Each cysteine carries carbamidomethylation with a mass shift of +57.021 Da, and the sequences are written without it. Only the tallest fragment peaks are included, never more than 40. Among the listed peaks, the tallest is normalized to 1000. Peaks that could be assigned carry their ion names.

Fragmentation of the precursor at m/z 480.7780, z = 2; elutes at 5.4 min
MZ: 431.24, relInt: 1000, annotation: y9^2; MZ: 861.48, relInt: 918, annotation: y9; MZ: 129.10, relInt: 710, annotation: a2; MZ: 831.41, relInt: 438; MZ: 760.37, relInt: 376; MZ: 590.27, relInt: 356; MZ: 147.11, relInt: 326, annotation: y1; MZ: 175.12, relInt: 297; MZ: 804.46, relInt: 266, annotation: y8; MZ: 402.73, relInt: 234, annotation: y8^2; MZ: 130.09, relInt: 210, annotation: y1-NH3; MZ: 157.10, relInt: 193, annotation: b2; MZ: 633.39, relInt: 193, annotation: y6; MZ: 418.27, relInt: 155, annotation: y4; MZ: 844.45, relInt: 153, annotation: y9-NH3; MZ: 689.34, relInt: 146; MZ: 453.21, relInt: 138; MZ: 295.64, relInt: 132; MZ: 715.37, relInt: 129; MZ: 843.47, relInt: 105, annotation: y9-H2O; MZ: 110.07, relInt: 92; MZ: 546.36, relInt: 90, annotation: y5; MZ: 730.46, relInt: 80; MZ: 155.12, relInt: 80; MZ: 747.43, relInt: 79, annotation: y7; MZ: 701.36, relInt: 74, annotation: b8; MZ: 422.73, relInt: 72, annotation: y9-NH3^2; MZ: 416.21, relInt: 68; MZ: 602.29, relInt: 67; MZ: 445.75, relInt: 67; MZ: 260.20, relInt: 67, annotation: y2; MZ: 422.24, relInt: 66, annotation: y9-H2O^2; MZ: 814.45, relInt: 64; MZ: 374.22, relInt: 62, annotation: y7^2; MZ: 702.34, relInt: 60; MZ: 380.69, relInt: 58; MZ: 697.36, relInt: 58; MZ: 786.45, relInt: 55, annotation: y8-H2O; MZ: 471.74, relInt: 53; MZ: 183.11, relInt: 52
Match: VGGNSKGTLK, very high, 99%
Error: +1.5 ppm | Share of listed intensity explained: 64% | Precursor neutral mass: 959.541 Da | Residues the ladder does not order: G7-T8

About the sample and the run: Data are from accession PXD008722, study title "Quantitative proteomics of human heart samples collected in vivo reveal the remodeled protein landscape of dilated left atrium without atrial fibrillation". The sample material stems from Homo sapiens. Tissue homogenized, TCA precipitated, reduced/alkylated, Lys-C/trypsin in-solution digest, C18 SepPak desalting, high-pH reversed-phase prefractionation into 12 fractions; nano-LC C18 1 h gradient, Q Exactive HF, positive ESI, data-dependent Top12 HCD. Proteolysis: trypsin. These are HCD spectra.